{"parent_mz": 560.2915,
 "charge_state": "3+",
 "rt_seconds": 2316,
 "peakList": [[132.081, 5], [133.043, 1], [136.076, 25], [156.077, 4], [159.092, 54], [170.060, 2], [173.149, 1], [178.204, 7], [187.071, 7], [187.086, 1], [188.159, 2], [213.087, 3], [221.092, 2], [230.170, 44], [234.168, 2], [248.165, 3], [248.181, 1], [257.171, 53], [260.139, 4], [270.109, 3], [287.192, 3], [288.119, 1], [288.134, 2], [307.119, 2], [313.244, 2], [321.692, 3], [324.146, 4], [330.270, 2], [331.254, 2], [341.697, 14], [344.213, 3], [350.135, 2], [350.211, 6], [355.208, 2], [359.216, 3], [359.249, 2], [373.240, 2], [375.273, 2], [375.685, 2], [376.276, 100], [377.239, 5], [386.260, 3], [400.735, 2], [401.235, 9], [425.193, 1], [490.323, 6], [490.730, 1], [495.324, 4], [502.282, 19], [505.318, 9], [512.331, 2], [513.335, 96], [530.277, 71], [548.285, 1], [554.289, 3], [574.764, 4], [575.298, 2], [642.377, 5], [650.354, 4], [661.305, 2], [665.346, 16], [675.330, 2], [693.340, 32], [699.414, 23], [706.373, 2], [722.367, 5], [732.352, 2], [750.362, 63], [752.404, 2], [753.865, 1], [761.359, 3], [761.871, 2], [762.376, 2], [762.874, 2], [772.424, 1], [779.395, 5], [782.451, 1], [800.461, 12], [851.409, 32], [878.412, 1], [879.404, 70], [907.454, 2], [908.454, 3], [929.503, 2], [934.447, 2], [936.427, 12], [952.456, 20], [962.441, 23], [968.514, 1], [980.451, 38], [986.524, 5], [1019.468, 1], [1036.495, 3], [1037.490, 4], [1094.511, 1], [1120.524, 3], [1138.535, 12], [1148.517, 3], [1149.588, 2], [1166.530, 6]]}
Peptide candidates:
  (tmt)-GGGEYGETWHK(tmt)	firm
Molecular formula: C70[13C]8H113N17[15N]2O22
Calculated mass: 1677.8517 Da
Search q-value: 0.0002
Protein: Prolyl endopeptidase (Prep, Q9QUR6)
Protein positions: 506-516
Organism: Mus musculus
Neutral mass: 1677.853 Da
Order taken from the database: none
Labelled peaks: y1 at 376.276; y2 at 513.335; y2++ at 257.171; y3 at 699.414; y3++ at 350.211; y4 at 800.461; y4++ at 400.735; y5 at 929.503; y6 at 986.524; y7 at 1149.588; y7++ at 575.298; b1 at 287.192; b2 at 344.213; b3 at 401.235; b4 at 530.277; b5 at 693.340; b6 at 750.362; b7 at 879.404; b8 at 980.451; b9 at 1166.530; y1-NH3 at 359.249; y2-H2O at 495.324; y3-NH3++ at 341.697; y4-H2O at 782.451; y6-H2O at 968.514; b5-H2O at 675.330; b6-H2O at 732.352; b8-H2O at 962.441; b9-H2O at 1148.517; a3 at 373.240; a4 at 502.282; a5 at 665.346; a6 at 722.367; a7 at 851.409; a8 at 952.456; a9 at 1138.535; p-H2O+++ at 554.289; GE internal at 187.071; YG internal at 221.092; TW-CO internal at 260.139; GET-H2O internal at 270.109; GET internal at 288.119; TW internal at 288.134; WH internal at 324.146; GEY internal at 350.135; TWH internal at 425.193; immonium Y at 136.076; immonium W at 159.092; intact tag at 230.170

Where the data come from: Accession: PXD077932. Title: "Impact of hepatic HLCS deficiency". Sample from Mus musculus. The sample: run type: fraction series; material: liver; genotype: Hlcs floxed; time: 24 h fasted; tmt mix: eGFP-injected control and iCre-injected Hlcs liver knockout; fraction: 13. The protein sample was treated with trypsin for digestion. Mass spectrometer: Orbitrap Fusion Lumos. Fragmentation method: HCD.